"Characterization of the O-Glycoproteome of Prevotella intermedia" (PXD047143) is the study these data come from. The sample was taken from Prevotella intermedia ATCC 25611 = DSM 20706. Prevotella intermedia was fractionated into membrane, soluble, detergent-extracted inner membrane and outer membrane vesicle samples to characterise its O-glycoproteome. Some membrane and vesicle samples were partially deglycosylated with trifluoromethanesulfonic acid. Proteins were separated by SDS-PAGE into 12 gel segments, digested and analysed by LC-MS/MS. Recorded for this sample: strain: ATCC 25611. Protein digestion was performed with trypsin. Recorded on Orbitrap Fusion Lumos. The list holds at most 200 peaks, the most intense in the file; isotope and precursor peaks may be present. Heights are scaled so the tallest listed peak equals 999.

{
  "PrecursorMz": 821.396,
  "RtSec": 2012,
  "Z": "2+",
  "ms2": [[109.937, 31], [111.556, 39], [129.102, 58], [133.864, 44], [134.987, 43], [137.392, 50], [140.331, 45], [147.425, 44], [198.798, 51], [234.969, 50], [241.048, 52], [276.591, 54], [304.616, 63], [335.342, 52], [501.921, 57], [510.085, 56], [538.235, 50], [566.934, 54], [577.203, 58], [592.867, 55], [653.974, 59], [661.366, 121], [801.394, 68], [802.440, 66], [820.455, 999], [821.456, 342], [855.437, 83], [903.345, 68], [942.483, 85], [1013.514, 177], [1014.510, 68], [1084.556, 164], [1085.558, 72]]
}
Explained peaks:
661.366,y5
855.437,y7
942.483,y8
1013.514,y9
1014.510,y9 M+1
1084.556,y10
1085.558,y10 M+1
Possible identities:
  EAEDLAASGHPLFER [very likely]
Modified residues: none | Chemical formula: C71H108N20O25 | Monoisotopic mass: 1640.7794 Da | Explained intensity: 23% | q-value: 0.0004 | Species: Prevotella intermedia | Measured neutral mass: 1640.777 Da